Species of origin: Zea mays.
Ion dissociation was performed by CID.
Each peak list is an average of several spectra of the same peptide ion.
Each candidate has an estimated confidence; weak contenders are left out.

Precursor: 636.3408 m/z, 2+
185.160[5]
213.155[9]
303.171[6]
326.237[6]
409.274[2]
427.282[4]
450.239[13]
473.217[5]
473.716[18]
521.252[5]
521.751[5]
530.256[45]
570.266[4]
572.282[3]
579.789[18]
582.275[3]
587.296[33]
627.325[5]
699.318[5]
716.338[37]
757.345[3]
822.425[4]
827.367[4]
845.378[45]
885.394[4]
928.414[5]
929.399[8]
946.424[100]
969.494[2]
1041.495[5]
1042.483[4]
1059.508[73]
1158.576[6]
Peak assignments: 185.160 [a(2)], 213.155 [b(2)], 303.171 [y(2)], 326.237 [b(3)], 409.274 [b(4)-18], 427.282 [b(4)], 450.239 [y(3)], 473.217 [internal-ITEE], 473.716 [y(7)^2+], 521.252 [y(8)-18^2+], 521.751 [y(8)-18^2+ 13C], 530.256 [y(8)^2+], 570.266 [y(4)-17], 579.789 [y(9)^2+], 587.296 [y(4)], 627.325 [precursor-18^2+], 699.318 [y(5)-17], 716.338 [y(5)], 822.425 [b(7)], 827.367 [y(6)-18], 845.378 [y(6)], 928.414 [y(7)-18], 929.399 [y(7)-17], 946.424 [y(7)], 969.494 [b(8)], 1041.495 [y(8)-18], 1042.483 [y(8)-17], 1059.508 [y(8)], 1158.576 [y(9)]
What it could be: {"LVITEEHFQR": "very high"}
Calculated mass: 1270.6670 Da; Explained intensity: 97%; Residues the ladder does not order: Q9-R10